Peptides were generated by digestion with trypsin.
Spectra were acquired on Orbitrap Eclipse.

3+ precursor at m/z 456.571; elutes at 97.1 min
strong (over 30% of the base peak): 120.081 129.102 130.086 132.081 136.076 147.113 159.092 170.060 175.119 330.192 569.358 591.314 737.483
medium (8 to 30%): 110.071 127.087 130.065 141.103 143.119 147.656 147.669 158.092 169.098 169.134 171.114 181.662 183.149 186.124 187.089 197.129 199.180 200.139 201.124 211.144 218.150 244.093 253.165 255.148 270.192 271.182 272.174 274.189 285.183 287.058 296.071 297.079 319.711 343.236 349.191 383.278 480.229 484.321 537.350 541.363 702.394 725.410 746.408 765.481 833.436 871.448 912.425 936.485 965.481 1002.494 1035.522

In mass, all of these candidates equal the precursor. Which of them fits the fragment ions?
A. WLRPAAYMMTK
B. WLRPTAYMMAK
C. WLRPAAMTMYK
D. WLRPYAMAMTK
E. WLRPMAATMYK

Pick B, WLRPTAYMMAK.

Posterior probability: 0.99
Peak annotations: 147.11 [y1], 218.15 [y2], 349.19 [y3], 480.23 [y4], 912.43 [y8], 591.31 [y10^2+], 725.41 [b6], 129.10 [y1-18], 130.09 [y1-17], 200.14 [y2-18], 201.12 [y2-17], 871.45 [b7-17], 1002.49 [b8-17], 272.17 [a2], 136.08 [immonium Y], 159.09 [immonium W]